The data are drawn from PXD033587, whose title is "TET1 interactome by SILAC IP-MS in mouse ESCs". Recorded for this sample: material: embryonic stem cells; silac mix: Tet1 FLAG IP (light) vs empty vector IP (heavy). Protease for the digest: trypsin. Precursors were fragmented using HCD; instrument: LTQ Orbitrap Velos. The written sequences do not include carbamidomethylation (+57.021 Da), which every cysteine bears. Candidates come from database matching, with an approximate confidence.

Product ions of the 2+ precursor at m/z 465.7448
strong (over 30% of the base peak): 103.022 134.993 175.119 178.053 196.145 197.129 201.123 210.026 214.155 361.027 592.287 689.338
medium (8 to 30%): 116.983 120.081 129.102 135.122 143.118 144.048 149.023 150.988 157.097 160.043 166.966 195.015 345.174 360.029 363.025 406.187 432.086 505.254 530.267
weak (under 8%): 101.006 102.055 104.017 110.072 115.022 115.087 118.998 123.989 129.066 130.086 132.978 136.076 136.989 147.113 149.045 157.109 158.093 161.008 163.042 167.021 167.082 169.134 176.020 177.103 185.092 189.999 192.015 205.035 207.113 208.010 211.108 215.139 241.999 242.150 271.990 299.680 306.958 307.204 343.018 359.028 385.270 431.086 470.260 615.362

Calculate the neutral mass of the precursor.
929.475 Da, where the mass equals 2 times (m/z − 1.00728).

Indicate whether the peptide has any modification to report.
No.

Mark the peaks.
175.119 (y(1) +R) | 406.187 (y(3) +AC) | 505.254 (y(4) +V) | 592.287 (y(5) +S) | 689.338 (y(6) +P) | 345.174 (y(6)++) | 242.150 (b(2) +QL) | 157.109 (y(1)-H2O) | 158.093 (y(1)-NH3) | 214.155 (a(2))

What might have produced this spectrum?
{"QLPSVACR": "99%"}

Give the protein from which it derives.
Lamina-associated polypeptide 2, isoforms alpha/zeta (Tmpo, Q61033), residues 511 to 518.

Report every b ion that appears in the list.
b2.

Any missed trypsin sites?
There are none.